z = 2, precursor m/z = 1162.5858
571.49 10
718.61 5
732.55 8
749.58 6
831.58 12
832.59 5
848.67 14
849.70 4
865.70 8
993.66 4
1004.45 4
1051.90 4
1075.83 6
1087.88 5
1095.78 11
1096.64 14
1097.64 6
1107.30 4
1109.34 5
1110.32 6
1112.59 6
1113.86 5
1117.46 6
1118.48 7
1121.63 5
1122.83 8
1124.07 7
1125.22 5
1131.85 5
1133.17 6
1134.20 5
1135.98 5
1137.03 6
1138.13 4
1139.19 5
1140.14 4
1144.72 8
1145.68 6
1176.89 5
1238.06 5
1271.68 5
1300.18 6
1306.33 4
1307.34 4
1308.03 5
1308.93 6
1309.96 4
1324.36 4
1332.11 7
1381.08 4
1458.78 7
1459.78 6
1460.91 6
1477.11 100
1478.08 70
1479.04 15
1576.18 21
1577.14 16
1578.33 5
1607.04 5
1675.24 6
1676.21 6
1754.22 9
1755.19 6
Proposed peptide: NGAMEFVVPAADASVFFPIDVK
Confidence: 90%
Chemical formula: C108H162N24O31S | Intensity explained: 59% | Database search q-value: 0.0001 | Residues whose order the peaks leave open: N1-F6, P9-A10, S14-V15, P18-K22
Labelled peaks: 1477.11: y(14)+, 1478.08: y(14)+ iso1, 1576.18: y(15)+, 1577.14: y(15)+ iso1, 848.67: b(8)+, 831.58: b(8)-NH3+, 571.49: y(5)+, 1754.22: b(17)+, 732.55: b(7)-NH3+, 865.70: y(7)+, 1122.83: y(10)+, 749.58: b(7)+, 1755.19: b(17)+ iso1, 1308.93: y(12)+, 1676.21: y(16)+ iso1, 1675.24: y(16)+, 718.61: y(6)+, 1607.04: b(16)+, 832.59: b(8)-NH3+ iso1, 1238.06: y(11)+, 1087.88: b(11)+, 1309.96: y(12)+ iso1, 1051.90: y(9)+, 849.70: b(8)+ iso1

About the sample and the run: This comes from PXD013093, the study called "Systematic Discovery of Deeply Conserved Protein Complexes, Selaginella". Sample organism: Selaginella moellendorffii. Co-fractionation mass spectrometry of a native protein extract from the spike moss Selaginella moellendorffii to discover conserved protein complexes. One extract from green tissue was separated by size exclusion chromatography and by a triple-column ion exchange series, and each fraction was analysed by LC-MS/MS. Digestion protease: trypsin. For these measurements the instrument was Orbitrap Fusion Lumos. Fragment m/z values are accurate only to about 0.5.